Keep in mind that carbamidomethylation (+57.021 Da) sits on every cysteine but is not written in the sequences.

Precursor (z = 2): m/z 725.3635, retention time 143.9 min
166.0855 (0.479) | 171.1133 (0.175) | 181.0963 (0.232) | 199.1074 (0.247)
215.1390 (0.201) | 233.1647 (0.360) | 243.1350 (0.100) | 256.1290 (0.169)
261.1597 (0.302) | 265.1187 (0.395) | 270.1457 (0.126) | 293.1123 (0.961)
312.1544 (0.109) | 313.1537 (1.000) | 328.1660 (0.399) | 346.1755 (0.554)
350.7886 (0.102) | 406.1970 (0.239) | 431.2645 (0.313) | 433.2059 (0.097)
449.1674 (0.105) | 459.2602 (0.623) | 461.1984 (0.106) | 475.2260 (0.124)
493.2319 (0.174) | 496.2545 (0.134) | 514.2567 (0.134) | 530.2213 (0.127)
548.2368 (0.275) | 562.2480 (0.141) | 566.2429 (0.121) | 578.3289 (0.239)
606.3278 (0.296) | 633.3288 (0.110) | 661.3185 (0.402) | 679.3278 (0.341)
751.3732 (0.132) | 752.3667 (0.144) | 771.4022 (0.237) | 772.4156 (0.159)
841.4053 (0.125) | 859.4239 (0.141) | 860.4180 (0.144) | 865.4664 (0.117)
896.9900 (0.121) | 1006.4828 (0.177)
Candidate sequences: {"YEISSVPTFLFF": "firm"}
PTMs: none | Elemental formula: C73H100N12O19 | Calculated monoisotopic mass: 1448.7228 Da | Error: -7.1 ppm | Bonds covered: 6 of 11 | Neutral mass: 1448.712 Da | Order not shown by the fragments: Y1-E2, S5-V6, P7-L10
Marked peaks:
* 313.1537 = y2
* 293.1123 = b2
* 459.2602 = PTFL internal
* 346.1755 = PTF internal
* 166.0855 = y1
* 661.3185 = b6-18
* 328.1660 = PTF-18 internal
* 265.1187 = a2
* 233.1647 = FL-28 internal
* 679.3278 = b6
* 261.1597 = FL internal
* 606.3278 = PTFLF internal
* 199.1074 = PT internal
* 406.1970 = b3
* 771.4022 = y6
* 181.0963 = PT-18 internal
* 215.1390 = EI-28 internal
* 1006.4828 = b9-18
* 171.1133 = PT-28 internal
* 493.2319 = b4
* 562.2480 = b5-18
* 859.4239 = b8-18
* 243.1350 = EI internal

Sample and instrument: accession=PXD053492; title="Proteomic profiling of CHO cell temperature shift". The specimen is from Cricetulus griseus. The sample: strain: CHO-K1 (monoclonal antibody producing); material: cells; medium: SFM-II; treatment: temperature shift to 31 °C. Peptides were generated by digestion with trypsin. The instrument was Orbitrap Eclipse, and the fragmentation method was HCD.